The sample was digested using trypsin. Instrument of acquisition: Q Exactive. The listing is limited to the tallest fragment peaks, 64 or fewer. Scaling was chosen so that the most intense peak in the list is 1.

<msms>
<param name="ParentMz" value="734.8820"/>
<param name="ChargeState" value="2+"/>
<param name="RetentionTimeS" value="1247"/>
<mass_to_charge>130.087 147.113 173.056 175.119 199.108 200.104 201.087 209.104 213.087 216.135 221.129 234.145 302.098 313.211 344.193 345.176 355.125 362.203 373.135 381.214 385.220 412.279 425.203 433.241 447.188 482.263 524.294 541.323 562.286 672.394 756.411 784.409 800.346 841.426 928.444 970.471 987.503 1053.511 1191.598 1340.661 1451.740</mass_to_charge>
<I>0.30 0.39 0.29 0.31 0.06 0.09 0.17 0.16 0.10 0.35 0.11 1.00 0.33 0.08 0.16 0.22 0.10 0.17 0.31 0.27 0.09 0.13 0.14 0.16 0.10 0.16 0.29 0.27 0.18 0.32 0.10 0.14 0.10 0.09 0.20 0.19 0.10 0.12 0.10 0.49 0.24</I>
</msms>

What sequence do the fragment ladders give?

With a charge of 2+, the precursor at m/z 734.8820 amounts to 1467.749 Da as a neutral molecule.

y series, read from the C-terminus, starting from water plus a proton (19.018):
y1 147.113: +128.095 = K
y2 234.145: +87.032 = S
y3 381.214: +147.069 = F
y4 482.263: +101.049 = T
y? 928.444: +446.181 = a gap, not read here
The last y ion falls 540.31 short of MH+, which corresponds to a gap, not read here

From a start of one proton (1.007), the b ions read from the N-terminal end:
b2 313.211: +312.204 = a gap consistent with R + R
b3 412.279: +99.068 = V
b4 541.323: +129.044 = E
b? 987.503: +446.180 = a gap, not read here

So far the sequence reads (312.204 Da)VE(446.180 Da)TFSK, with masses in place of the unread parts.

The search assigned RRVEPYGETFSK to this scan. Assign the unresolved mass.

The gap of 312.204 is RR, calculated 312.202.
The gap of 446.180 is PYGE, calculated 446.180.
The whole peptide comes to 1467.747 Da, against 1467.749 measured.

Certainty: 0.99
Annotation:
  234.145 y2
  147.113 y1
  216.135 y2-H2O
  130.087 y1-NH3
  524.294 b4-NH3
  381.214 y3
  541.323 b4
  928.444 y8
  970.471 b8-NH3
  482.263 y4
  784.409 b6-NH3
  412.279 b3
  987.503 b8
  447.188 internal EPYG
  385.220 internal RVE
  841.426 b7-NH3
  313.211 b2